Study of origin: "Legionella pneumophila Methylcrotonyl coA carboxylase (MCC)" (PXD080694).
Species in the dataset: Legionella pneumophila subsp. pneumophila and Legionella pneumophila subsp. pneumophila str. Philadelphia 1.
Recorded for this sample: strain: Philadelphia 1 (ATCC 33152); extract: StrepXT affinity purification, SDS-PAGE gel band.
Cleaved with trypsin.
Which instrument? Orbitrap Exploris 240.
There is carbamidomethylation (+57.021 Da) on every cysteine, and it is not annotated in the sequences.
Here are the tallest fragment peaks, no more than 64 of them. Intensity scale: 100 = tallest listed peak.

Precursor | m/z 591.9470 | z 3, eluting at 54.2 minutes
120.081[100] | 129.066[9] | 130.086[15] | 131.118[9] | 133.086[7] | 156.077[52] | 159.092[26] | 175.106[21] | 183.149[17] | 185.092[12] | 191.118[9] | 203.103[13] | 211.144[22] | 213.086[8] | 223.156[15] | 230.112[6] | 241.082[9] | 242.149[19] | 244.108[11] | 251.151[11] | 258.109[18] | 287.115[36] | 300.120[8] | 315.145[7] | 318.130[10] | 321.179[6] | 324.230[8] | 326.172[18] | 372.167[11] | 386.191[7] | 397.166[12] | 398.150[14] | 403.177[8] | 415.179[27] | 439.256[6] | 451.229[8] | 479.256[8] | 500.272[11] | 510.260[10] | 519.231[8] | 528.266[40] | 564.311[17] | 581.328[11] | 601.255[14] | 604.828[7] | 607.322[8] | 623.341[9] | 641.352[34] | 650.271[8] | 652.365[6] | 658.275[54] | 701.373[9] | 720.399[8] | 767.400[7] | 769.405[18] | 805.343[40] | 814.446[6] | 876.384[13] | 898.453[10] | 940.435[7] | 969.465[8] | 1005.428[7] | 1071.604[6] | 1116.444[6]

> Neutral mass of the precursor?
First m/z − 1.00728, then × 3: 1772.819 Da.

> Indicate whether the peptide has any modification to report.
No reportable modification.

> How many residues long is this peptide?
Its length is 15 residues.

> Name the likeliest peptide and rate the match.
TTDPLLQEAFGWQMH
Estimated confidence: firm, 99%

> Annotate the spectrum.
120.081 = Imm-F, 658.275 = y5, 156.077 = y1, 805.343 = y6, 528.266 = b5, 287.115 = y2, 641.352 = b6, 415.179 = b4, 159.092 = Imm-W, 211.144 = int PL, 175.106 = a2, 242.149 = int LQ, 326.172 = int DPL, 769.405 = b7, 258.109 = int QE, 183.149 = int PL-CO, 398.150 = y3-NH3, 601.255 = y4, 876.384 = y7, 203.103 = b2, 397.166 = b4-H2O, 185.092 = b2-H2O, 372.167 = int GWQ, 500.272 = a5, 244.108 = int GW, 581.328 = int PLLQE, 898.453 = b8, 318.130 = b3, 510.260 = b5-H2O, 623.341 = b6-H2O, 213.086 = int DP, 324.230 = int PLL, 300.120 = b3-H2O, 403.177 = y6++, 315.145 = int WQ, 1005.428 = y8, 439.256 = int DPLL, 652.365 = int PLLQEA, 230.112 = int QE-CO, 1116.444 = y9-NH3

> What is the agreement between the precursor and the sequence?
The deviation from the calculated m/z of 591.9470 is 0.0 ppm.

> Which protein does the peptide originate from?
Biotin carboxylase (lpg1829, Q5ZUG9, Legionella pneumophila), residues 495 to 509.

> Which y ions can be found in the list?
y1, y2, y4, y5, y6, y7 and y8.

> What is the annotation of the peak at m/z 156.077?
Ion y1 is the peak at m/z 156.077: the last residue (H), charge 1+.